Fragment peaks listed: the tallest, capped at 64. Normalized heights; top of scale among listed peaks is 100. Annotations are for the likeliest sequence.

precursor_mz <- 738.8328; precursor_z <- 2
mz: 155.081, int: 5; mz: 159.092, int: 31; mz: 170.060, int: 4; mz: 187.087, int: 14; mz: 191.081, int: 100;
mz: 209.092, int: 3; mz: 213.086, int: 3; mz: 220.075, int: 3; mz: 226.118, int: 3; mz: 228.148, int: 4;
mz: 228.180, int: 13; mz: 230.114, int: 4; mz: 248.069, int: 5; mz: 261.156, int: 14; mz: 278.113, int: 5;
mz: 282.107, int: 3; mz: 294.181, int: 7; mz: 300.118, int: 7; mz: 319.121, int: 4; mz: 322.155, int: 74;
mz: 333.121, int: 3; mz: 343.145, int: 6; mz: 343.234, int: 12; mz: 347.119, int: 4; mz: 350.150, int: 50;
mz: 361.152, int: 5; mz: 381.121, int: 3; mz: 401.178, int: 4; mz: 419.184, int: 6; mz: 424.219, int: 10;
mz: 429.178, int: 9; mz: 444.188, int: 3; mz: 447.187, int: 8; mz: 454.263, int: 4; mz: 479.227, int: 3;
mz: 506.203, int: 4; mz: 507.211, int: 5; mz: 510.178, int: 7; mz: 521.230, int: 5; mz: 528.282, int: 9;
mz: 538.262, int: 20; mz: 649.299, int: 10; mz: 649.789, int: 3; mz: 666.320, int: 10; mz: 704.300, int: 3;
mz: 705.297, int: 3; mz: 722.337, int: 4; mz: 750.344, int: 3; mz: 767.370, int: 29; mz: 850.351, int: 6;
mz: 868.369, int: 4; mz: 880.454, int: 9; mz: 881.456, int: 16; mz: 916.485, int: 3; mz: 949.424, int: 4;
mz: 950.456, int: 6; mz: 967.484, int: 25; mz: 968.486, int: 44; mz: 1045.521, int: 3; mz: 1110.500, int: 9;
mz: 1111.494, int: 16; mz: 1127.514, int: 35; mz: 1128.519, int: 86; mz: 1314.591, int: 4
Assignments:
m/z 261.16: y2 +NK
m/z 424.22: y3 +Y
m/z 538.26: y4 +N
m/z 666.32: y5 +Q
m/z 767.37: y6 +T
m/z 880.45: y7 +L
m/z 967.48: y8 +S
m/z 1127.51: y9 +C(+57.02)
m/z 350.15: b2 +YW
m/z 510.18: b3 +C(+57.02)
m/z 521.23: y4-NH3
m/z 649.30: y5-NH3
m/z 750.34: y6-NH3
m/z 950.46: y8-NH3
m/z 322.16: a2
m/z 220.08: C(+57.02)S-CO internal
m/z 230.11: TQ internal
m/z 248.07: C(+57.02)S internal
m/z 278.11: NY internal
m/z 319.12: WC(+57.02)-CO internal
m/z 343.15: C(+57.02)SL-H2O internal
m/z 347.12: WC(+57.02) internal
m/z 361.15: C(+57.02)SL internal
m/z 159.09: immonium W
Sequences that fit:
1. YWC(+57.02)SLTQNYNK (confidence 99%)
Elemental formula: C66H93N17O20S; Precursor error: +0.5 ppm; Bonds covered: 8 of 10; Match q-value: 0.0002; From protein: Binder of sperm protein homolog 1 (BSPH1, F7BI87); Protein positions: 107-117; Protein's organism: Equus caballus; Residues the ladder does not order: Y1-W2, N10-K11

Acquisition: Sample species: Equus caballus. Sample conditions: material: spermatozoa (semen pellet). Digestion was done with trypsin. Note that the data were acquired on Q Exactive HF with HCD fragmentation.